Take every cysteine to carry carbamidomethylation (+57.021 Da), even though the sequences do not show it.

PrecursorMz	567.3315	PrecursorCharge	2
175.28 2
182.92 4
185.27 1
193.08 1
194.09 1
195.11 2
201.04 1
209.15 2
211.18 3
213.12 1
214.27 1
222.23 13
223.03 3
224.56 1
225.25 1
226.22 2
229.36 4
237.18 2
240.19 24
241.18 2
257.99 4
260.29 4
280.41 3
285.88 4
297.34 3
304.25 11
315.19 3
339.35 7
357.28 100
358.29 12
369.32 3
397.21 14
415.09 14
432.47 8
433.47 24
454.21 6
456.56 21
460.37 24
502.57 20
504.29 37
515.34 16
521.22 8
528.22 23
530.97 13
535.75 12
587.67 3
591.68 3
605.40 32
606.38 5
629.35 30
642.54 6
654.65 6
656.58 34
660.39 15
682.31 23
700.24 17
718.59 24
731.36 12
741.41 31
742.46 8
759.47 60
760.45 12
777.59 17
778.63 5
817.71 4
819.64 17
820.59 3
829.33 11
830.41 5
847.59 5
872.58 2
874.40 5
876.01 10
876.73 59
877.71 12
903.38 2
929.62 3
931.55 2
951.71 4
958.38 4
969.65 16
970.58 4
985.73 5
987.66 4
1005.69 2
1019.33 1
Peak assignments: y2 = 260.29; y3 = 357.28; y4 = 456.56; y6 = 656.58; y7 = 819.64; y8 = 876.73; b3 = 315.19; b7 = 777.59; y3-H2O = 339.35; b2-H2O = 240.19; b3-H2O = 297.34; b4-H2O = 460.37; b6-H2O = 660.39; b7-H2O = 759.47; b9-H2O = 969.65; y3 iso1 = 358.29; b7-H2O iso1 = 760.45; b7 iso1 = 778.63; y7 iso1 = 820.59; y8 iso1 = 877.71
ID: EKGYSLVPLK (confident)
Modifications: none
Monoisotopic mass: 1132.6492 Da
Explained intensity: 45%
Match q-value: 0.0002
Precursor neutral mass: 1132.648 Da
Order not fixed by the main ion series: E1-K2, S5-L6, L9-K10

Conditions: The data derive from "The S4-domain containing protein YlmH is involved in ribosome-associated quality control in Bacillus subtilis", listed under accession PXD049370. Taxonomy: Bacillus subtilis subsp. subtilis str. 168. Sample details: strain: 168; material: cells; medium: LB; extract: anti-FLAG affinity pull-down, in-gel tryptic digest. The protease here was trypsin. Tandem mass spectra were obtained on Q Exactive Plus. Fragment tolerance: 0.5 m/z.